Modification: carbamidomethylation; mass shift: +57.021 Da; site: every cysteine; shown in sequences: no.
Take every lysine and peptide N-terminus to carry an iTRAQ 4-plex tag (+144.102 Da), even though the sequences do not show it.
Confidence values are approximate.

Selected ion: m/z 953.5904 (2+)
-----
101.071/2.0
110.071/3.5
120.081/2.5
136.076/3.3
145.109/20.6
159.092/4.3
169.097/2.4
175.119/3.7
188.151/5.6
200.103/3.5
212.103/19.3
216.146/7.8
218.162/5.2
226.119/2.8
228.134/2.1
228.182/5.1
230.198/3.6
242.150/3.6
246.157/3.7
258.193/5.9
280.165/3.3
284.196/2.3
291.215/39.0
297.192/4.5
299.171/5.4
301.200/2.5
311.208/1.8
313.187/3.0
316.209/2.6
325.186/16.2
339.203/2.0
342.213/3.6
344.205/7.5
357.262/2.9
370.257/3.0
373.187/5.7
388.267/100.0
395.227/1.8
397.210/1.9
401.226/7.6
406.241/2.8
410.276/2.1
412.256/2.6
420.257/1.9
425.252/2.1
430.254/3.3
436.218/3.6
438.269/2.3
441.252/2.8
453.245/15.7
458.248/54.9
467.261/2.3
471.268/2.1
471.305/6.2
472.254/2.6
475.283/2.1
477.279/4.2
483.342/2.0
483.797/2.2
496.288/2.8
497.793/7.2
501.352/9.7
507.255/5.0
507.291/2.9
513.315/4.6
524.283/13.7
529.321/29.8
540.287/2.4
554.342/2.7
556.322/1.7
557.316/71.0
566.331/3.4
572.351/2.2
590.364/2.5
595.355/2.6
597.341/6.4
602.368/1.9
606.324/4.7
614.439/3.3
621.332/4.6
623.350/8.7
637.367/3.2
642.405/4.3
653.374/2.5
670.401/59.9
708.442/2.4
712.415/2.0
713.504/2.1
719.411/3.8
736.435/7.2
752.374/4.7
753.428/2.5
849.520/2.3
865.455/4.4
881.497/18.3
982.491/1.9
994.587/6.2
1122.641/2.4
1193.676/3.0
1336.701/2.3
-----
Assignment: AQGGVLPNIQAVLLPK
Match confidence: 0.99
Modified residues: only the fixed ones; Molecular formula: C82[13C]6H152N22[15N]2O22; Monoisotopic mass: 1905.1655 Da; Error: +0.4 ppm; Bonds covered: 14 of 15; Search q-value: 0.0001
Labelled peaks: Imm-Q = 101.07, tag ion = 145.11, a1+ = 188.15, int(QA) = 200.10, int(PN) = 212.10, b1+ = 216.15, int(NI) = 228.13, int(IQ) = 242.15, int(AVL) = 284.20, y1+ = 291.22, int(QAV) = 299.17, int(IQA) = 313.19, a2+ = 316.21, int(LPN) = 325.19, b2+ = 344.21, y2-H2O+ = 370.26, y2+ = 388.27, b3+ = 401.23, int(IQAV) = 412.26, a4+ = 430.25, int(LPNI) = 438.27, int(PNIQ) = 453.25, b4+ = 458.25, y3-H2O+ = 483.34, y3+ = 501.35, int(PNIQA) = 524.28, a5+ = 529.32, b5-NH3+ = 540.29, b5+ = 557.32, y4+ = 614.44, int(PNIQAV) = 623.35, a6+ = 642.41, b6-NH3+ = 653.37, b6+ = 670.40, y5+ = 713.50, b8+ = 881.50, b9+ = 994.59, b10+ = 1122.64, b11+ = 1193.68

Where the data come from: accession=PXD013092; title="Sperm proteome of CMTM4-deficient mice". Organism(s): Mus musculus. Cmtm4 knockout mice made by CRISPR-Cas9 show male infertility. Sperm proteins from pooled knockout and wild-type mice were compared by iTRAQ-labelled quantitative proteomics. Conditions of this sample: material: sperm; itraq mix: Cmtm4 knockout and wild type. Proteolysis: trypsin. MS instrument: Q Exactive.